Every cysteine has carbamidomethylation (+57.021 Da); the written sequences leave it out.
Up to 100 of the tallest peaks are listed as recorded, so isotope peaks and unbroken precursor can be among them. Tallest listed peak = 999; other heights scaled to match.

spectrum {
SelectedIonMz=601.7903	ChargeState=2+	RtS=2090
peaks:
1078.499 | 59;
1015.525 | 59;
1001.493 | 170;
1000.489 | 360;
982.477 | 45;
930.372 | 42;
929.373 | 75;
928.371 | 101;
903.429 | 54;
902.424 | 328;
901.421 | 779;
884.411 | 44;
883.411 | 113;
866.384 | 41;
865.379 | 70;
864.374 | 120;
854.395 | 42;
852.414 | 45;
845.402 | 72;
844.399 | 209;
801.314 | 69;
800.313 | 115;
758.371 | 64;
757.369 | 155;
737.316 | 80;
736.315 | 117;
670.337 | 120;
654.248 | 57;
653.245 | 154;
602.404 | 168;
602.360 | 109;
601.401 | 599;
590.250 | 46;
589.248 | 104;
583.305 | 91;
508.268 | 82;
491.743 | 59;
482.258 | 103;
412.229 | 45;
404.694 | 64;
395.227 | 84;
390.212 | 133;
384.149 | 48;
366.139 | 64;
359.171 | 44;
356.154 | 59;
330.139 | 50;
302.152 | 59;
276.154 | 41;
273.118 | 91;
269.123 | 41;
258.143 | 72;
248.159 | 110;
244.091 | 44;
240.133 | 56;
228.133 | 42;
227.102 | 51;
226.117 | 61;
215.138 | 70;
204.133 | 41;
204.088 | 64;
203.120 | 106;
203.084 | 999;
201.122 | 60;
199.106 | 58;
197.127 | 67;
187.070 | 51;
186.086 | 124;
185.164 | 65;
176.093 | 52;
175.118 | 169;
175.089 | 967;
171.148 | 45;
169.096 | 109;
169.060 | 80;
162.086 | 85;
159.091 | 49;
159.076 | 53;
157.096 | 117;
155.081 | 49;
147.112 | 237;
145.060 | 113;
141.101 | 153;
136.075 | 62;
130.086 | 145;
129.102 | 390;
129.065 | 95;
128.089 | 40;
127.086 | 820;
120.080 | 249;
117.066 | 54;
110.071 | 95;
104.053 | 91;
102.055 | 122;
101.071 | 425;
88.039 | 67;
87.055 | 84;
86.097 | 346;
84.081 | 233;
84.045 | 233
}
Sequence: AMVGSSSTSFTK
Estimated confidence: 99%
Alternatives: none
Modifications: none
Theoretical neutral mass: 1201.5649 Da
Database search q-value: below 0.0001
Neutral mass: 1201.566 Da
Order not fixed by the main ion series: A1-M2
Peak identities: 84.081 [imm. K-NH3] | 104.053 [imm. M] | 117.066 [GS-CO internal] | 120.080 [imm. F] | 129.102 [y_1-H2O] | 130.086 [y_1-NH3] | 145.060 [GS internal] | 147.112 [y_1] | 157.096 [VG internal] | 175.089 [a_2] | 176.093 [a_2 M+1] | 203.084 [b_2] | 204.088 [b_2 M+1] | 248.159 [y_2] | 302.152 [b_3] | 359.171 [b_4] | 395.227 [y_3] | 482.258 [y_4] | 491.743 [y_10-H2O++] | 583.305 [y_5] | 670.337 [y_6] | 757.369 [y_7] | 758.371 [y_7 M+1] | 844.399 [y_8] | 845.402 [y_8 M+1] | 883.411 [y_9-H2O] | 884.411 [y_9-H2O M+1] | 901.421 [y_9] | 902.424 [y_9 M+1] | 903.429 [y_9 M+2] | 982.477 [y_10-H2O] | 1000.489 [y_10] | 1001.493 [y_10 M+1]

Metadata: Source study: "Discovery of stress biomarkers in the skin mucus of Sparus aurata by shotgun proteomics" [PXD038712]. The sample was obtained from Sparus aurata. Conditions of this sample: material: skin mucus; treatment: hypoxia. The protein sample was treated with trypsin for digestion. Measurements were performed with Q Exactive as the instrument.